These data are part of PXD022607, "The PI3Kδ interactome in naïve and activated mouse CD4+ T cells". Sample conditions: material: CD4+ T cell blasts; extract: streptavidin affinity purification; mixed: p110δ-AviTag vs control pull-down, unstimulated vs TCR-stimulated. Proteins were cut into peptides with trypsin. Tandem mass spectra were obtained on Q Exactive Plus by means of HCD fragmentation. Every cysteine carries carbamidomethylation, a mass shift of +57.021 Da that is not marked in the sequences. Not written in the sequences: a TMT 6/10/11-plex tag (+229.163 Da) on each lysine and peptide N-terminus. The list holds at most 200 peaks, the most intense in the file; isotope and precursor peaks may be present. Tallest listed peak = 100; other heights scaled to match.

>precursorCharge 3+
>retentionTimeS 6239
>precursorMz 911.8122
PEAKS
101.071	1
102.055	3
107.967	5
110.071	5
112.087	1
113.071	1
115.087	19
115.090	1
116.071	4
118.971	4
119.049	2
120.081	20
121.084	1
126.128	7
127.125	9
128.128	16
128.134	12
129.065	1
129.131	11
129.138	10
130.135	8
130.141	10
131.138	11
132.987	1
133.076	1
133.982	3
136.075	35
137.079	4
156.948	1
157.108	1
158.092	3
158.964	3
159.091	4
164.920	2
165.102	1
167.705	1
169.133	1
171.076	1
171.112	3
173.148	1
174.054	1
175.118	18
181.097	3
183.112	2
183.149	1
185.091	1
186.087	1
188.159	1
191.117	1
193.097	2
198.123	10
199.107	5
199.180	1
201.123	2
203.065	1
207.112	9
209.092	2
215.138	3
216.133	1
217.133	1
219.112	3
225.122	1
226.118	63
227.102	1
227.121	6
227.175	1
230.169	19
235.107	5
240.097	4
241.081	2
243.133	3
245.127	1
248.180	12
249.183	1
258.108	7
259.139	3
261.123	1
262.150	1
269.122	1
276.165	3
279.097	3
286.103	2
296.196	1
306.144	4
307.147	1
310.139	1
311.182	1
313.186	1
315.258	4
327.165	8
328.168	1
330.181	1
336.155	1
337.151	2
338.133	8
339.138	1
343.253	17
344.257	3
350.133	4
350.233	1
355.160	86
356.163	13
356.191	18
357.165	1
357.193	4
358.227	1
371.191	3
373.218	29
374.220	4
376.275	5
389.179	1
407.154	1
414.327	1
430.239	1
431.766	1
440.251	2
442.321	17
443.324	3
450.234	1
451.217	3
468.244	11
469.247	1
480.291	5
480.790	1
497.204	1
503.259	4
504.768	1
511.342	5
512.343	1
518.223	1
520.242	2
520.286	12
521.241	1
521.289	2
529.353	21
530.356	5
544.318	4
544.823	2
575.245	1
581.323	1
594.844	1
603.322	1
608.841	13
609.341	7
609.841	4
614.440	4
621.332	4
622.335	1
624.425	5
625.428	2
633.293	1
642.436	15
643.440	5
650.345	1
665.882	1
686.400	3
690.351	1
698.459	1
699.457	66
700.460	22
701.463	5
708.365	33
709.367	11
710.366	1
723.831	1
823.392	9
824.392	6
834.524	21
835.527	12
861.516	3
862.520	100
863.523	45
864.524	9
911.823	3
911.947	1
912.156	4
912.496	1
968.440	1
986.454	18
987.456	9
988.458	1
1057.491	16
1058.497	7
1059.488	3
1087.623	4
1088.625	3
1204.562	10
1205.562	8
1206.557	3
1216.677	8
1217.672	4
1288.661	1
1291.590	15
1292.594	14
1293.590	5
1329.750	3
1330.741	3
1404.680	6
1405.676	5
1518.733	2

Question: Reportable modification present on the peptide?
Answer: No, there is none to report.

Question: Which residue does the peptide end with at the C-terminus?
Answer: Arginine (R)

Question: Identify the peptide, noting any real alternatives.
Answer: LVSIGYPQELLSFAYDSTFPTR, very high

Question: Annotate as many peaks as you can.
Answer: imm(Q) = 101.071, imm(E) = 102.055, imm(R-NH3) = 112.087, imm(F) = 120.081, imm(F) M+1 = 121.084, reporter ion = 126.128, reporter ion = 127.125, reporter ion = 128.128, reporter ion = 128.134, reporter ion = 129.131, reporter ion = 129.138, reporter ion = 130.135, reporter ion = 130.141, reporter ion = 131.138, imm(Y) = 136.075, imm(Y) M+1 = 137.079, y1-H2O = 157.108, y1-NH3 = 158.092, int(IG) = 171.112, y1 = 175.118, int(PT-H2O) = 181.097, int(SI-H2O) = 183.112, int(FA-CO) = 191.117, int(PQ-CO) = 198.123, int(PT) = 199.107, int(LL-CO) = 199.180, int(SI) = 201.123, int(DS) = 203.065, int(SF-CO) = 207.112, int(EL-CO) = 215.138, int(FP-CO) = 217.133, int(FA) = 219.112, int(EL-H2O) = 225.122, int(PQ) = 226.118, int(PQ) M+1 = 227.121, int(LL) = 227.175, tag ion = 230.169, int(SF) = 235.107, int(QE-H2O) = 240.097, int(EL) = 243.133, int(FP) = 245.127, int(QE) = 258.108, y2-NH3 = 259.139, int(YP) = 261.123, y2 = 276.165, int(YD) = 279.097, int(SFA) = 306.144, int(SFA) M+1 = 307.147, a1 = 315.258, int(STF) = 336.155, int(PQE-H2O) = 337.151, b1 = 343.253, b1 M+1 = 344.257, int(AYD) = 350.133, int(PQE) = 355.160, int(PQE) M+1 = 356.163, y3-NH3 = 356.191, int(PQE) M+2 = 357.165, y3-NH3 M+1 = 357.193, int(QEL) = 371.191, y3 = 373.218, y3 M+1 = 374.220, int(YPQ) = 389.179, a2 = 414.327, b2 = 442.321, b2 M+1 = 443.324, int(PQEL) = 468.244, int(PQEL) M+1 = 469.247, int(FAYD) = 497.204, y4-NH3 = 503.259, b3-H2O = 511.342, b3-H2O M+1 = 512.343, int(YPQE) = 518.223, y9-H2O++ = 520.242, y4 = 520.286, y4 M+1 = 521.289, b3 = 529.353, b3 M+1 = 530.356, int(PQELL) = 581.323, y5-H2O = 603.322, a4 = 614.440, y5 = 621.332, y5 M+1 = 622.335, b4-H2O = 624.425, b4-H2O M+1 = 625.428, b4 = 642.436, b4 M+1 = 643.440, y6-H2O = 690.351, b5 = 699.457, b5 M+1 = 700.460, b5 M+2 = 701.463, y6 = 708.365, y6 M+1 = 709.367, y6 M+2 = 710.366, y7 = 823.392, y7 M+1 = 824.392, a6 = 834.524, a6 M+1 = 835.527, b6 = 862.520, b6 M+1 = 863.523, b6 M+2 = 864.524, y8-H2O = 968.440, y8 = 986.454, y8 M+1 = 987.456, y8 M+2 = 988.458, y9 = 1057.491, y9 M+1 = 1058.497, b8 = 1087.623, b8 M+1 = 1088.625, y10 = 1204.562, y10 M+1 = 1205.562, y10 M+2 = 1206.557, b9 = 1216.677, b9 M+1 = 1217.672, y11 = 1291.590, y11 M+1 = 1292.594, y11 M+2 = 1293.590, b10 = 1329.750, y12 = 1404.680, y12 M+1 = 1405.676

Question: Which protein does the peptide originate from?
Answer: Cytosolic purine 5'-nucleotidase (Nt5c2, Q3V1L4), residues 77 to 98.

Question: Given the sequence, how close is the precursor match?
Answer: We calculate m/z 911.8161, so the error is -4.3 ppm.

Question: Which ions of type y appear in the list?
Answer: y1, y2, y3, y4, y5, y6, y7, y8, y9, y10, y11 and y12.